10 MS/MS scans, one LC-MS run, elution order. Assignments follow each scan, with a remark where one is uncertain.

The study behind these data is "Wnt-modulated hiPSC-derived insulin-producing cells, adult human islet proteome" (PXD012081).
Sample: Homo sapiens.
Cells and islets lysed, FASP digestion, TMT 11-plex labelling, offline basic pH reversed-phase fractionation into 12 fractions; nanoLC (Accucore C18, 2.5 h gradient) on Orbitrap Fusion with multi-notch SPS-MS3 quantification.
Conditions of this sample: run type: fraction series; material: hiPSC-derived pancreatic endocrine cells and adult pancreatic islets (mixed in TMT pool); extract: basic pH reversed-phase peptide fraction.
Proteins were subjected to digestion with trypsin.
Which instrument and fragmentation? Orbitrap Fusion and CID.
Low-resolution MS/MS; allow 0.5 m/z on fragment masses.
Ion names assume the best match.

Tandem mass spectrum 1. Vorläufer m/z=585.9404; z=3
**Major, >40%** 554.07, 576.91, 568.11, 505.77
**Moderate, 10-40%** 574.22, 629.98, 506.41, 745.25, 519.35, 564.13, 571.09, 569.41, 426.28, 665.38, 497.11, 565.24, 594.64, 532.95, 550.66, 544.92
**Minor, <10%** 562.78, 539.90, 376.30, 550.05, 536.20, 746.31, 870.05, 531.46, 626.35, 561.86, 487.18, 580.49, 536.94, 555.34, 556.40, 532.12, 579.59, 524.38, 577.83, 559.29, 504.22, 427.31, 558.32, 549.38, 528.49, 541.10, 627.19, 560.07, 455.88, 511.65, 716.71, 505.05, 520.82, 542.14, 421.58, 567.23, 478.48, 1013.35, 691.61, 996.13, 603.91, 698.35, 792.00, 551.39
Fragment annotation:
568.11 y6
629.98 b10(2+)
506.41 y10(2+)
564.13 y11(2+)
426.28 y4
665.38 b11(2+)
497.11 y5
594.64 b9(2+)
427.31 y4 13C
Proposed peptide: [TMT6plex]-GPDEDGEEEAAPGPR picked at isotope +1
Match probability: 55%
Also possible: none
Measured neutral mass: 1754.799 Da (M+1 peak)

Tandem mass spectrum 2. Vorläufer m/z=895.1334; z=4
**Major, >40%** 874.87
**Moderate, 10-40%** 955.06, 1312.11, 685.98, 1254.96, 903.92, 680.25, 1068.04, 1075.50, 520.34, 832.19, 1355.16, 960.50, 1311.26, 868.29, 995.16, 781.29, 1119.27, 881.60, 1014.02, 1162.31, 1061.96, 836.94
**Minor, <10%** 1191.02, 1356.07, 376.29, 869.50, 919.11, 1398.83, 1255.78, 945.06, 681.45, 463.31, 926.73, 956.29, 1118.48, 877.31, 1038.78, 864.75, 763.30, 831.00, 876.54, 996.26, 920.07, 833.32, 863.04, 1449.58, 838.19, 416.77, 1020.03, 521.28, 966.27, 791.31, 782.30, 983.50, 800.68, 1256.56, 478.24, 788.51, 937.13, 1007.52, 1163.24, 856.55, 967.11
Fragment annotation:
955.06 y7
685.98 b10(2+)
1254.96 b20(2+)
680.25 y4
1075.50 b16(2+)
520.34 y3
1355.16 b22(2+)
1311.26 b21(2+)
868.29 y6
995.16 b15(2+)
781.29 y5
1119.27 b17(2+)
1162.31 b18(2+)
1191.02 b19(2+)
376.29 y1
1398.83 b23(2+) or y23-H2O(2+)
945.06 b14(2+)
681.45 y4 13C
463.31 y2
521.28 y3 13C
791.31 b12(2+)
782.30 y5 13C
478.24 y7(2+)
Proposed peptide: [TMT6plex]-NSC[Carbamidomethyl]GDGFC[Carbamidomethyl]SRPNM[Oxidation]C[Carbamidomethyl]TC[Carbamidomethyl]SSGQISSTC[Carbamidomethyl]GSK[TMT6plex] picked at isotope +1
Match probability: 95%
Also possible: [TMT6plex]-NSC[Carbamidomethyl]GDGFC[Carbamidomethyl]SRP[Oxidation]NMC[Carbamidomethyl]TC[Carbamidomethyl]SSGQISSTC[Carbamidomethyl]GSK[TMT6plex] picked at isotope +1 (prob. 5%)
Theoretical neutral mass: 3575.5032 Da; Intensity explained: 44%; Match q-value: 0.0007; Measured neutral mass: 3576.504 Da (M+1 peak)

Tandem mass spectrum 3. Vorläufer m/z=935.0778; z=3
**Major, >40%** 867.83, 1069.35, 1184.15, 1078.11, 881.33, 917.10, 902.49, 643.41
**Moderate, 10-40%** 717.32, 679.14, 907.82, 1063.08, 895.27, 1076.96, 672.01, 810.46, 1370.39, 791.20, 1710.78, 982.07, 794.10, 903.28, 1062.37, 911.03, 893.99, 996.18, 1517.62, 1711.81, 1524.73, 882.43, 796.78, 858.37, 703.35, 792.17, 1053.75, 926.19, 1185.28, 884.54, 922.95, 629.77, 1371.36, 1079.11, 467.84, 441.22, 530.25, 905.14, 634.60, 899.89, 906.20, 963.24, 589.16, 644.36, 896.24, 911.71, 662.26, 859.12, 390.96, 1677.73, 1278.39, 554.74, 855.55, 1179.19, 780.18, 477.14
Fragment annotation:
867.83 b14(2+)
1069.35 y10
1184.15 y11
881.33 b7
902.49 b15-H2O(2+)
717.32 b12(2+)
679.14 y6
1063.08 b18(2+)
895.27 y8
810.46 b13(2+)
1370.39 y12
794.10 y7
1517.62 y13
882.43 b7 13C
926.19 y16(2+)
1185.28 y11 13C
1371.36 y12 13C
441.22 b7(2+)
530.25 b4
896.24 y8 13C
911.71 b15(2+)
780.18 b6
477.14 b8(2+)
Proposed peptide: [TMT6plex]-N[Deamidated]GAGLHTASSC[Carbamidomethyl]FWDSSTDGSC[Carbamidomethyl]TVR
Match probability: 95%
Also possible: none
Theoretical neutral mass: 2802.2176 Da; Intensity explained: 47%; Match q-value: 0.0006; Measured neutral mass: 2802.212 Da

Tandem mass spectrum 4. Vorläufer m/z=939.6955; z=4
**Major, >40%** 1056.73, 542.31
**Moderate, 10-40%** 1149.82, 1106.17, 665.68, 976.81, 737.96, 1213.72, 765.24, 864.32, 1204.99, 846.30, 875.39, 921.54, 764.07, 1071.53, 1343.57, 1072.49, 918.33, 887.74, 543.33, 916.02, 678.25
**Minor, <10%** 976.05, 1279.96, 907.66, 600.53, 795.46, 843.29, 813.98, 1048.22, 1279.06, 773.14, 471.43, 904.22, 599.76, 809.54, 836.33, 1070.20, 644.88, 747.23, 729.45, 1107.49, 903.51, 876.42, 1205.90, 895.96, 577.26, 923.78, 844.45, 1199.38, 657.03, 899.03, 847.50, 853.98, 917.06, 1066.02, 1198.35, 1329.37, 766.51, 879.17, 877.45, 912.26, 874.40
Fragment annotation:
1056.73 y16(2+)
542.31 b3
1149.82 y18(2+)
1106.17 y17(2+)
976.81 y15(2+)
737.96 y17(3+) or y11(2+)
1213.72 y19(2+) or y8-H2O
875.39 y13(2+)
1343.57 y21(2+)
543.33 b3 13C
795.46 y12(2+)
843.29 b6
1279.06 y20(2+)
471.43 b2
644.88 y9(2+)
844.45 b6 13C
Proposed peptide: [TMT6plex]-QLAPGM[Oxidation]VQQMQSVC[Carbamidomethyl]SDC[Carbamidomethyl]N[Deamidated]GEGEVINEK[TMT6plex]DR picked at isotope +1
Match probability: 65%
Also possible: none
Measured neutral mass: 3754.753 Da (M+1 peak)

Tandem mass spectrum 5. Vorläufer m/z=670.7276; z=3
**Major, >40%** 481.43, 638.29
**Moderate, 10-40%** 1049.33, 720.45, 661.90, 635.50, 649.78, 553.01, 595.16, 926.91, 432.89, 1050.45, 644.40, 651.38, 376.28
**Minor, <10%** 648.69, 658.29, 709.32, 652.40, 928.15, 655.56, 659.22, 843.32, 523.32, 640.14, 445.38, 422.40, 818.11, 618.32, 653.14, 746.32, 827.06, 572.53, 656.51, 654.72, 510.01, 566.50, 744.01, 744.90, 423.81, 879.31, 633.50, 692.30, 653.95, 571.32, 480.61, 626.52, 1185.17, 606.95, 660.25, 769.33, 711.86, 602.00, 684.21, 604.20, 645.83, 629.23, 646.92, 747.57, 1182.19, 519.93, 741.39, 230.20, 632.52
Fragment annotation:
481.43 b4(2+)
595.16 b7(2+)
651.38 b8(2+)
376.28 y1
709.32 y4
652.40 y3
523.32 y2
818.11 b11(2+)
566.50 b6(2+)
423.81 b3(2+)
Proposed peptide: [TMT6plex]-K[TMT6plex]VC[Carbamidomethyl]N[Deamidated]GIGIGEFK[TMT6plex]
Match probability: 98%
Also possible: none
Theoretical neutral mass: 2009.1588 Da; Intensity explained: 29%; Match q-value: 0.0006; Measured neutral mass: 2009.161 Da

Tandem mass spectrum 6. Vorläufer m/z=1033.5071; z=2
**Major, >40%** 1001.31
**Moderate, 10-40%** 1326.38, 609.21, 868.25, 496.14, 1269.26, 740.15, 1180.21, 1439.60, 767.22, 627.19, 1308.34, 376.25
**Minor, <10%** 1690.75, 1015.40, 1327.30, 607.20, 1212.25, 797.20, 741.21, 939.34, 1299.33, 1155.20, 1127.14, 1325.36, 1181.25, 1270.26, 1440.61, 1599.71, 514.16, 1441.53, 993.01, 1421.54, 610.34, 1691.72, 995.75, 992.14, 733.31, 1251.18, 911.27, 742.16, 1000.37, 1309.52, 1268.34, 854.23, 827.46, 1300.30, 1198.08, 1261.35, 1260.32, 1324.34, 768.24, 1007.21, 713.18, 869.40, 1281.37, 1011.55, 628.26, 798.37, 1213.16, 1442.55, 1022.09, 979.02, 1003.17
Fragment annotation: no assignments
Proposed peptide: not identified
Measured neutral mass: 2065.000 Da

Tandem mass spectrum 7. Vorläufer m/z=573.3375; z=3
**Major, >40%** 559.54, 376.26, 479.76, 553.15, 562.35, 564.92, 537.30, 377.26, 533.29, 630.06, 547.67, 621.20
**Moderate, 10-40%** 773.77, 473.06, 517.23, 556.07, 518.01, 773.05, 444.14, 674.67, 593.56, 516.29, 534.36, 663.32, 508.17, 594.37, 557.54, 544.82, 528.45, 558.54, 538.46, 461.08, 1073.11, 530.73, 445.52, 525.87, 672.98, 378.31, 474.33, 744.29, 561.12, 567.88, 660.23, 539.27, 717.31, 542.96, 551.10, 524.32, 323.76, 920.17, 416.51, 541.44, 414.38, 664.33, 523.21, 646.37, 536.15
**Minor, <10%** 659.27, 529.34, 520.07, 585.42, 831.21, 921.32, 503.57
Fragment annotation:
376.26 y1
479.76 b7(2+)
537.30 b8(2+)
473.06 y6(2+)
528.45 b8-H2O(2+)
474.33 b2
660.23 b4
416.51 y5(2+)
Proposed peptide: [TMT6plex]-FPGQ[Deamidated]LNADLRK[TMT6plex]
Match probability: 70%
Also possible: [TMT6plex]-FPGQLNADLR[Deamidated]K[TMT6plex] (prob. 20%); [TMT6plex]-FPGQLN[Deamidated]ADLRK[TMT6plex] (prob. 5%)
Measured neutral mass: 1716.991 Da

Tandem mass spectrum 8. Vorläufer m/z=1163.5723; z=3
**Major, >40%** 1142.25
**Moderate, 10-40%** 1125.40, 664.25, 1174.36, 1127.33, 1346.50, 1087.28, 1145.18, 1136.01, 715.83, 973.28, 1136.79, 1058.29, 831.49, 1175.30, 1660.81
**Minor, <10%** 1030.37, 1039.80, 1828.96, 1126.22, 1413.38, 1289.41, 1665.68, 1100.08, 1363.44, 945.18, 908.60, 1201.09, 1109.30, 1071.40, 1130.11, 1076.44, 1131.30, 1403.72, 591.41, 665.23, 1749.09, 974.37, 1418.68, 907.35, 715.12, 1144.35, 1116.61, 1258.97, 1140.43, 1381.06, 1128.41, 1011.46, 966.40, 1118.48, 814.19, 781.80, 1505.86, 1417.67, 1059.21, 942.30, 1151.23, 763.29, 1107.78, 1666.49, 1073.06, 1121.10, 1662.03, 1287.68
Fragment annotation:
664.25 y3
1174.36 y9
1127.33 y21(2+)
1346.50 y11
1087.28 y8
973.28 y6
1175.30 y9 13C
1030.37 y7
1289.41 y10
1100.08 b19(2+)
1363.44 b25(2+)
1201.09 b21(2+)
1071.40 b18(2+)
665.23 y3 13C
974.37 y6 13C
715.12 b4
1118.48 y21-H2O(2+)
814.19 b5
763.29 y4
Proposed peptide: [TMT6plex]-RITDVM[Oxidation]IC[Carbamidomethyl]AGASGVSSC[Carbamidomethyl]MGDSGGPLVC[Carbamidomethyl]QK[TMT6plex] picked at isotope +1
Match probability: 50%
Also possible: [TMT6plex]-RITDVMIC[Carbamidomethyl]AGASGVSSC[Carbamidomethyl]M[Oxidation]GDSGGPLVC[Carbamidomethyl]QK[TMT6plex] picked at isotope +1 (prob. 40%)
Measured neutral mass: 3487.695 Da (M+1 peak)

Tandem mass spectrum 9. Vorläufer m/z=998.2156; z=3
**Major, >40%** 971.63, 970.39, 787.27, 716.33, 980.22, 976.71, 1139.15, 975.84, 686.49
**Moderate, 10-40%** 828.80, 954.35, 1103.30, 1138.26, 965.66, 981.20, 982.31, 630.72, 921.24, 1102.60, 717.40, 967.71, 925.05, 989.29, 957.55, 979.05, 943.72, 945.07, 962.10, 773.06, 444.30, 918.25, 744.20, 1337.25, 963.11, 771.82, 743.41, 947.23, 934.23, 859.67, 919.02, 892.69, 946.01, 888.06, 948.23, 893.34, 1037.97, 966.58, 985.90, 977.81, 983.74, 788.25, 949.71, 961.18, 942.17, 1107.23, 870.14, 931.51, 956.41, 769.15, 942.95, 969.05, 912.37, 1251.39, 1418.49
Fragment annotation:
971.63 b15(2+)
787.27 y5
716.33 y4
828.80 b12(2+)
1138.26 b18(2+)
1102.60 b17(2+)
717.40 y4 13C
771.82 b11(2+)
743.41 b10(2+) or b3-H2O
934.23 b14-H2O(2+)
892.69 b13(2+)
788.25 y5 13C
1251.39 b20(2+)
Proposed peptide: [TMT6plex]-K[TMT6plex]SSPGTQDLLGIQTGMMAPENK[TMT6plex] picked at isotope +2
Match probability: 99%
Also possible: none
Theoretical neutral mass: 2989.6185 Da; Intensity explained: 27%; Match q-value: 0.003; Measured neutral mass: 2991.625 Da (M+2 peak)

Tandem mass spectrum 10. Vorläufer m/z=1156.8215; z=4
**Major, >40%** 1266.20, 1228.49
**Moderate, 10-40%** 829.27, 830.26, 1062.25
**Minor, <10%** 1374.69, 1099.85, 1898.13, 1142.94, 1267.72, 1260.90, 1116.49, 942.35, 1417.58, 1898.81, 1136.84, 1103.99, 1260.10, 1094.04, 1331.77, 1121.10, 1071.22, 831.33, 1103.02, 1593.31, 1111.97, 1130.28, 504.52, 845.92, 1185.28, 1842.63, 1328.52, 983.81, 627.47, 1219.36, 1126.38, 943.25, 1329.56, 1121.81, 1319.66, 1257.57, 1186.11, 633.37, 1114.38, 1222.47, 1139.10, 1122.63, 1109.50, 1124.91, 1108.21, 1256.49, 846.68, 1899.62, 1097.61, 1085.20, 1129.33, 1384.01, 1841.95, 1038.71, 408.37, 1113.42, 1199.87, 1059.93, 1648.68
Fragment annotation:
1266.20 b30(3+)
1228.49 b29(3+)
829.27 y5
830.26 y5 13C
1062.25 b25(3+)
1374.69 b21-H2O(2+)
1898.13 b30(2+)
1116.49 b6
942.35 y6
1328.52 y9
627.47 b7(2+)
943.25 y6 13C
1329.56 y9 13C
633.37 y3
Proposed peptide: [TMT6plex]-LK[TMT6plex]N[Deamidated]GFPHPEPDC[Carbamidomethyl]NPSEAASEESNSEIEQEIPVEQK[TMT6plex]
Match probability: 75%
Also possible: none
Measured neutral mass: 4623.257 Da